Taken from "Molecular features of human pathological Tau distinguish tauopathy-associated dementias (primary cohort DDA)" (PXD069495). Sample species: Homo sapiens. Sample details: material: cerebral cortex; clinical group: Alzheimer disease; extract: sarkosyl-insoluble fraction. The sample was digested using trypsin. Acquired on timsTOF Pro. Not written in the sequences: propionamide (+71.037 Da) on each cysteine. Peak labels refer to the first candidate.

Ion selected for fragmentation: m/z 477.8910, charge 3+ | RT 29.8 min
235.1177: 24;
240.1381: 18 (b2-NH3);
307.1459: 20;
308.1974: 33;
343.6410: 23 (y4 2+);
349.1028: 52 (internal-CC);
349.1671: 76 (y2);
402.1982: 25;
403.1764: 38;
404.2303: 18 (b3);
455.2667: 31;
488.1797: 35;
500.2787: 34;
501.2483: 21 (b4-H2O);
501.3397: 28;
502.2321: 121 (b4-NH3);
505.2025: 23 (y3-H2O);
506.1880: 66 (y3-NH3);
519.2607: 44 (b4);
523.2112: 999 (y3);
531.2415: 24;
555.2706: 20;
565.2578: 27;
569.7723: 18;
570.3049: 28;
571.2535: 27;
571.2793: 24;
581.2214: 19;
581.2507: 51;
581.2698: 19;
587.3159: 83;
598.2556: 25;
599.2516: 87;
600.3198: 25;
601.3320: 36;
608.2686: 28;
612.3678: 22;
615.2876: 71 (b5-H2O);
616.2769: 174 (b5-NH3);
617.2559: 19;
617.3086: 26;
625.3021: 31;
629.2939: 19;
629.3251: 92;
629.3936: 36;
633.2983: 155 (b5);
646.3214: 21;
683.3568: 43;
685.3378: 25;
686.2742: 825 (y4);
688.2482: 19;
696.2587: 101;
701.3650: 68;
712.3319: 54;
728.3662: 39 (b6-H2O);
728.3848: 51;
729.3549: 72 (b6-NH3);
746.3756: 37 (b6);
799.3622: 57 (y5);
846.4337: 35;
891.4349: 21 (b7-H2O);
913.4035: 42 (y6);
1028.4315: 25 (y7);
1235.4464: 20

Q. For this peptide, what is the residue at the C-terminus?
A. R, arginine.

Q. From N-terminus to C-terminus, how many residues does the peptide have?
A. Peptide length = 10 residues.

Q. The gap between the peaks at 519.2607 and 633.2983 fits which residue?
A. The residue matching the gap of 114.0376 is asparagine (N), residue mass 114.0429.

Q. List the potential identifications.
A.
- QKFDNLYCCR, 0.99

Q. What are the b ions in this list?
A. b3, b4, b5 and b6.

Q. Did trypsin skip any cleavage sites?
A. The enzyme failed to cut after K2, giving a count of 1.